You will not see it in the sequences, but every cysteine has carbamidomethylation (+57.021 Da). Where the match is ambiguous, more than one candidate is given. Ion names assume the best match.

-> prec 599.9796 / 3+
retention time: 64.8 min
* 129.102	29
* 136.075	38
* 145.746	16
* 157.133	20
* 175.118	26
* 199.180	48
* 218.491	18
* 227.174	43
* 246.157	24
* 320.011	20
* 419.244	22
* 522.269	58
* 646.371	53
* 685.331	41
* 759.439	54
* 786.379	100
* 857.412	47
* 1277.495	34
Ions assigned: 175.118 y1, 246.157 y2, 522.269 y4, 685.331 y5, 786.379 y6, 857.412 y7, 227.174 b2, 199.180 a2, 136.075 imm(Y)
Peptide call: LLVAGMGDALATYFEAR [90%]
Mods: none
Measured neutral mass: 1796.917 Da
Order not fixed by the main ion series: V3-L10, F14-E15

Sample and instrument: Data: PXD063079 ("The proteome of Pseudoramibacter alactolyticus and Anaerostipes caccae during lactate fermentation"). Organisms in this study: Anaerostipes caccae and Pseudoramibacter alactolyticus. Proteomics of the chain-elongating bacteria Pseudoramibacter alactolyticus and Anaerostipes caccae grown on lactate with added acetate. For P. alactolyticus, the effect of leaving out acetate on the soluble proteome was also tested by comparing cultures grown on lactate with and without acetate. Digest: trypsin. MS instrument: Q Exactive | fragmentation: HCD.